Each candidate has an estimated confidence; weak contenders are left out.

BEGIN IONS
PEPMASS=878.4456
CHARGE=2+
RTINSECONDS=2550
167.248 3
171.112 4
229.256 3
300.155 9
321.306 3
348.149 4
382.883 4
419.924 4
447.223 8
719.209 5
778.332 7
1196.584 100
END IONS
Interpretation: VAEFIPLAQQSC[Carbamidomethyl]QHK
How sure: highly likely
Alternative assignments: n/a
Mods: carbamidomethylation on C12
Elemental formula: C77H122N22O23S
Precursor mass error: -0.4 ppm
Intensity explained: 78%
Cleavages seen: 4 of 14
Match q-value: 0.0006
Precursor neutral mass: 1754.877 Da
Stretches of unproven order: V1-A2, P6-K15
Marked peaks:
y10 1196.584
b2 171.112
b3 300.155
b4 447.223

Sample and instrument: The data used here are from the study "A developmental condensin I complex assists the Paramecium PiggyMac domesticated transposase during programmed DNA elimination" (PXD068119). Sample source (organism): Paramecium tetraurelia. Proteins were digested with trypsin. The spectra were recorded on timsTOF Pro 2.